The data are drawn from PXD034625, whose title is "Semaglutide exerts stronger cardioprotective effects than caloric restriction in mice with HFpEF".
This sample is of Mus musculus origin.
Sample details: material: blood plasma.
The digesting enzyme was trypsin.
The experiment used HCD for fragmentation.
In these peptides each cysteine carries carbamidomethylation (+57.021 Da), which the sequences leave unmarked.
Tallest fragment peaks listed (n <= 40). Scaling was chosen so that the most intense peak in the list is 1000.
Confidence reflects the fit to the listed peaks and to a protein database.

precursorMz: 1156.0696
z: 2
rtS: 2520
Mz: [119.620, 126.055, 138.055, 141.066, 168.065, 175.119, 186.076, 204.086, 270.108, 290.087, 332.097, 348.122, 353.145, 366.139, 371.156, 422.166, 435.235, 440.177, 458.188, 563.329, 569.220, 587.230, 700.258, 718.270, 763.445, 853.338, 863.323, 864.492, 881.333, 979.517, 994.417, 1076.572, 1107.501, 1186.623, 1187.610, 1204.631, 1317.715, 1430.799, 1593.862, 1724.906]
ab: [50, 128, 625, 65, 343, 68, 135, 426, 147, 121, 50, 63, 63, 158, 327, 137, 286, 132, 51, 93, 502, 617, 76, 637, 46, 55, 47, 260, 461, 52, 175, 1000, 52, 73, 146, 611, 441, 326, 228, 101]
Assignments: 175.12 y1 | 435.24 y3 | 563.33 y4 | 763.45 y6 | 864.49 y7 | 979.52 y8 | 1076.57 y9 | 1204.63 y10 | 1317.72 y11 | 1430.80 y12 | 1593.86 y13 | 1724.91 y14 | 141.07 b2 | 270.11 b3 | 371.16 b4 | 458.19 b5 | 587.23 b6 | 718.27 b7 | 881.33 b8 | 994.42 b9 | 1107.50 b10 | 1186.62 y10-H2O | 1187.61 y10-NH3 | 353.15 b4-H2O | 440.18 b5-H2O | 569.22 b6-H2O | 700.26 b7-H2O | 863.32 b8-H2O | 853.34 a8 | 348.12 SEM internal
Possible peptides:
#1 [Delta:H(2)C(2)]-GGETSEMYLIQPDTSIKPYR, probability 90%
Cleavages seen: 16 of 19
Protein: Fibrinogen beta chain (Fgb, Q8K0E8)
Residues: 238-257
Taxon: Mus musculus
Measured neutral mass: 2310.125 Da
Residues the ladder does not order: G1-G2, S15-I16, P18-Y19